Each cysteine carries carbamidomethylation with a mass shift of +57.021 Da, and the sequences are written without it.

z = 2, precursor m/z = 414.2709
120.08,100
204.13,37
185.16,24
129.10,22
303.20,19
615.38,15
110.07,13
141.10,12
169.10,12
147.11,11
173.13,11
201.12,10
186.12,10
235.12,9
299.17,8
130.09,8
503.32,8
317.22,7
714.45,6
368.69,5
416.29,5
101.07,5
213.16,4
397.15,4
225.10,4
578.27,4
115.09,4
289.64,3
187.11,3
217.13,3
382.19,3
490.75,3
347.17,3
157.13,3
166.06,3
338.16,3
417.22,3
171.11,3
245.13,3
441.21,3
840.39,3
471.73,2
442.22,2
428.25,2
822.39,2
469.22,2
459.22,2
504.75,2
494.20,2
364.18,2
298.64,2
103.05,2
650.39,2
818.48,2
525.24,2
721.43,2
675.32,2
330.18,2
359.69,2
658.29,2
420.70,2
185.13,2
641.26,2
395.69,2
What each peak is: y1 147.11; y2 204.13; y3 317.22; y6 615.38; y7 714.45; b2 213.16; y1-18 129.10; y1-17 130.09; y2-18 186.12; y2-17 187.11; y4-17 428.25; a2 185.16; int GLQ 299.17; immonium Q 101.07
Candidate: IVGLQLGK (99%)
Error: -0.5 ppm
Explained intensity: 35%
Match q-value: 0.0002
Protein: Extra-cytoplasmic Solute Receptor (bug, Q1LH33)
Location: 60-67
Protein's organism: Cupriavidus metallidurans
Further peaks fit a co-eluting peptide: FPHSGDKAPAFSLVGK [z=4] - b2 245.13; y3 303.20; b3 382.19; y4 416.29; b4 469.22; y5 503.32; b6 641.26; y6 650.39; y7 721.43; y8 818.48; b8 840.39

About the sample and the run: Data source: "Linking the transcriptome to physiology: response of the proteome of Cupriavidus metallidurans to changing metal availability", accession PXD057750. The sample was prepared from Cupriavidus metallidurans CH34. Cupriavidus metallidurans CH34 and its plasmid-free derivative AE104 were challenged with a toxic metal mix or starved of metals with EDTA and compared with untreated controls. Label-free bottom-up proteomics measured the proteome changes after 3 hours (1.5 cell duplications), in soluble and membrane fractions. Recorded for this sample: medium: Tris-buffered mineral salt medium with sodium gluconate. Peptides were produced with trypsin as the protease. Spectra from Orbitrap Exploris 480, fragmentation method HCD.